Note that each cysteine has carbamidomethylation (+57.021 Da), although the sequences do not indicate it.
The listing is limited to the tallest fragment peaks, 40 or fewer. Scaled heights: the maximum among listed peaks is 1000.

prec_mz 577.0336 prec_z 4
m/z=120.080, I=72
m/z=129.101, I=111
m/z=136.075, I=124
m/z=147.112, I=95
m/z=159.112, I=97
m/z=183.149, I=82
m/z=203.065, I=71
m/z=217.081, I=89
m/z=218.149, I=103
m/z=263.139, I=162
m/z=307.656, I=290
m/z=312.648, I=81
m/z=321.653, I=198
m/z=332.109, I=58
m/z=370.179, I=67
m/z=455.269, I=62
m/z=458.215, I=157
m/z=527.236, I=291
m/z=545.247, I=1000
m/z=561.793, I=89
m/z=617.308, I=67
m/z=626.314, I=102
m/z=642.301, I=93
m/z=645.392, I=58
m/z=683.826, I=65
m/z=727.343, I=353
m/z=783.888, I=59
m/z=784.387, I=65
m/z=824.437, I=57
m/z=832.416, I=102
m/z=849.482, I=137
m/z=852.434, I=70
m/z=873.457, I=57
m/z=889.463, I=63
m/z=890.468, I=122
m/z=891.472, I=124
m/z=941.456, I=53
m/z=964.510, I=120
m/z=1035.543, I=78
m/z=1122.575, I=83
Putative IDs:
1) RWDSPPISDESADGFKAEVAK - very strong
Modified residues: none | Elemental formula: C101H153N27O35 | Precursor error: +1.3 ppm | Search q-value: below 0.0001 | Protein match: Endonuclease IV APN (TGME49_288680, S8EZS4) | Location: 417-437 | Precursor neutral mass: 2304.105 Da
Assignments:
m/z=120.080, I=72 [imm. F]
m/z=129.101, I=111 [y1-H2O+]
m/z=136.075, I=124 [unknown]
m/z=147.112, I=95 [y1+]
m/z=159.112, I=97 [y3++]
m/z=183.149, I=82 [unknown]
m/z=203.065, I=71 [int. DS]
m/z=217.081, I=89 [int. ES]
m/z=218.149, I=103 [y2+]
m/z=263.139, I=162 [unknown]
m/z=307.656, I=290 [unknown]
m/z=312.648, I=81 [b5-H2O++]
m/z=321.653, I=198 [b5++]
m/z=332.109, I=58 [int. SDE]
m/z=370.179, I=67 [b6++]
m/z=455.269, I=62 [unknown]
m/z=458.215, I=157 [b3+]
m/z=527.236, I=291 [b4-H2O+]
m/z=545.247, I=1000 [b4+]
m/z=561.793, I=89 [y11++]
m/z=617.308, I=67 [y12-H2O++]
m/z=626.314, I=102 [y12++]
m/z=642.301, I=93 [b5+]
m/z=645.392, I=58 [y6+]
m/z=683.826, I=65 [y13++]
m/z=727.343, I=353 [y14++]
m/z=783.888, I=59 [y15++]
m/z=784.387, I=65 [y15++ isotope]
m/z=824.437, I=57 [a7+]
m/z=832.416, I=102 [y16++]
m/z=849.482, I=137 [y8+]
m/z=852.434, I=70 [b7+]
m/z=873.457, I=57 [unknown]
m/z=889.463, I=63 [unknown]
m/z=890.468, I=122 [unknown]
m/z=891.472, I=124 [unknown]
m/z=941.456, I=53 [unknown]
m/z=964.510, I=120 [y9+]
m/z=1035.543, I=78 [y10+]
m/z=1122.575, I=83 [y11+]

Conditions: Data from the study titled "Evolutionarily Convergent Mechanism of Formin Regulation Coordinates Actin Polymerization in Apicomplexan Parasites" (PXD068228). This sample is of Toxoplasma gondii ME49 origin. The sample: strain: ME49; extract: in-gel tryptic digest. Protein digestion was performed with trypsin. The instrument used was Orbitrap Eclipse.